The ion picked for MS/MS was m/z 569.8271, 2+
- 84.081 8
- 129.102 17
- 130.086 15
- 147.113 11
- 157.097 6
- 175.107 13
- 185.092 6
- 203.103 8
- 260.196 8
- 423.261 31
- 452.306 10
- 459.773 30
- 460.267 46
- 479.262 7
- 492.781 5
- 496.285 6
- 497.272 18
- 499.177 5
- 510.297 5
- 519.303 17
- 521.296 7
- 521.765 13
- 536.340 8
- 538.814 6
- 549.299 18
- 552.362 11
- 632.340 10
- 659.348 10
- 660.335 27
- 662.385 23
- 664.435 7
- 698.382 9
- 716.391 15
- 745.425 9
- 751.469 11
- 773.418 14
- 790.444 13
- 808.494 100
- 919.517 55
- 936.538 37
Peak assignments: 147.113 is y1, 260.196 is y2, 423.261 is y3, 536.340 is y4, 664.435 is y5, 751.469 is y6, 808.494 is y7, 936.538 is y8, 519.303 is y9^2+, 203.103 is b2, 716.391 is b7, 129.102 is y1-H2O, 130.086 is y1-NH3, 919.517 is y8-NH3, 459.773 is y8-H2O^2+, 460.267 is y8-NH3^2+, 510.297 is y9-H2O^2+, 185.092 is b2-H2O, 698.382 is b7-H2O, 175.107 is a2, 84.081 is immonium K-NH3
Proposed sequence: TTQGSKIYLK
Reliability: 0.99
Elemental formula: C51H87N13O16; Calculated monoisotopic mass: 1137.6394 Da; Precursor error: +0.2 ppm; Explained intensity: 68%; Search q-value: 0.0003; Protein match: Periostin (Postn, Q62009); Taxon: Mus musculus; Neutral mass: 1137.640 Da

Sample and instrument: Origin (species): Mus musculus. Recorded for this sample: strain: CBB6F1; material: mandible (dentary); genotype: wild type; treatment: post-mortem at 21 °C; time: 24 h post-mortem. The digesting enzyme was trypsin. What were the spectra measured on? Q Exactive.